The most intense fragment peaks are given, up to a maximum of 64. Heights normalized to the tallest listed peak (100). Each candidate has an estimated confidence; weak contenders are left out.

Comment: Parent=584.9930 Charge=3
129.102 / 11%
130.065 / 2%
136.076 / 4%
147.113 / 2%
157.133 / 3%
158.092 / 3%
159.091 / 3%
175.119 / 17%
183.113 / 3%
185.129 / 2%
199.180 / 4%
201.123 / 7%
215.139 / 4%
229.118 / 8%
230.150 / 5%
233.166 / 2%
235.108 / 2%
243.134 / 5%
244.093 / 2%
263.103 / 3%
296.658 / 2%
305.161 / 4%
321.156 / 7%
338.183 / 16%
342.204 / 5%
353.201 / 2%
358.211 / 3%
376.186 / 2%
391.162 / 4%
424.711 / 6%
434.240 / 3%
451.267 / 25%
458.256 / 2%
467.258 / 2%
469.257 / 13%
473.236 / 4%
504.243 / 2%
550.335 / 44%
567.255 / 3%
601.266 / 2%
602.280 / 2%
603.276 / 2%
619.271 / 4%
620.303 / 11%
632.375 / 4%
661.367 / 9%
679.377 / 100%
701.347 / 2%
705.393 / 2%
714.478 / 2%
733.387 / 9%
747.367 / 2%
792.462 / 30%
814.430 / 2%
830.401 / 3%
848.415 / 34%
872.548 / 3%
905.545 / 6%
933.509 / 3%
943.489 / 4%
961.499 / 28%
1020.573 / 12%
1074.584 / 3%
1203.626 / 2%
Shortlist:
#1 TKQDFIDLIEVIYR (98%)
PTMs: none
Molecular formula: C81H129N19O24
Precursor mass error: +6.5 ppm
Bond coverage: 12 of 13
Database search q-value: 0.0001
Source protein: Thioredoxin-like protein 4B (TXNL4B, Q9NX01)
Residues: 108-121
Species: Homo sapiens
What each peak is: 175.119 -> y1+, 338.183 -> y2+, 451.267 -> y3+, 550.335 -> y4+, 679.377 -> y5+, 792.462 -> y6+, 905.545 -> y7+, 1020.573 -> y8+, 230.150 -> b2+, 358.211 -> b3+, 473.236 -> b4+, 620.303 -> b5+, 733.387 -> b6+, 848.415 -> b7+, 424.711 -> b7++, 961.499 -> b8+, 1074.584 -> b9+, 1203.626 -> b10+, 158.092 -> y1-NH3+, 321.156 -> y2-NH3+, 434.240 -> y3-NH3+, 661.367 -> y5-H2O+, 603.276 -> b5-NH3+, 830.401 -> b7-H2O+, 943.489 -> b8-H2O+, 705.393 -> a6+, 933.509 -> a8+, 201.123 -> internal-ID-CO, 215.139 -> internal-IE-CO, 229.118 -> internal-ID, 235.108 -> internal-DF-CO, 243.134 -> internal-IE, 244.093 -> internal-QD, 263.103 -> internal-DF, 342.204 -> internal-IDL, 376.186 -> internal-DFI, 391.162 -> internal-QDF, 504.243 -> internal-QDFI, 136.076 -> Imm-Y

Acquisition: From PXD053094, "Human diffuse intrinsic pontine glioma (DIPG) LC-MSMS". The material is from Homo sapiens. Conditions of this sample: material: anti-Flag immunoprecipitate from whole-cell lysate; extract: Flag affinity pull-down, SDS-PAGE gel bands. The sample was digested using trypsin. Fragmentation was carried out by HCD, with Q Exactive HF as the instrument.